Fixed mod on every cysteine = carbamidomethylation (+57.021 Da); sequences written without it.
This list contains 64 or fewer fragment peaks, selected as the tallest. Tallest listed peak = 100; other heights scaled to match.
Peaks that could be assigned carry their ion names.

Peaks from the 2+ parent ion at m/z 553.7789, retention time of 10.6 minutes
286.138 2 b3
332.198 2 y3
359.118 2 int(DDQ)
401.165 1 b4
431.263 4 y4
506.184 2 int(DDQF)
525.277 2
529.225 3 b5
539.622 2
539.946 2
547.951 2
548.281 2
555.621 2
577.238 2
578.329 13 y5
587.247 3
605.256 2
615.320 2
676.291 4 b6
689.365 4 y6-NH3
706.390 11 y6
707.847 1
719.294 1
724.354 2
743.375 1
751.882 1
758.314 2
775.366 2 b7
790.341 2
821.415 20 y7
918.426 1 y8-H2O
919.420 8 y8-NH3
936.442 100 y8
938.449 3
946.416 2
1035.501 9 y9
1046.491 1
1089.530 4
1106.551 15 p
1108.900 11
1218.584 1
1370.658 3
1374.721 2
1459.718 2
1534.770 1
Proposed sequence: AVDDQFVNAK
Posterior probability: 99%
Modified residues: none; Explained intensity: 78%; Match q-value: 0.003; Organism: Escherichia coli; Neutral mass: 1105.543 Da

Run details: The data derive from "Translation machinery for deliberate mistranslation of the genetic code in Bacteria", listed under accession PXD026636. The sample is from Escherichia coli. The study examines whether an unusual prolyl-tRNA synthetase isoform (ProRSx) and its tRNA (tRNAProA), found mainly in plant-pathogenic Streptomyces, let cells read GCU alanine codons as proline. A GFP-mCherry reporter protein was purified from Escherichia coli and analysed by mass spectrometry to detect Ala→Pro substitutions. The sample: material: affinity-purified GFP-mCherry reporter protein; extract: trypsin and chymotrypsin digest. Digestion protease: trypsin. For these measurements the instrument was timsTOF Pro.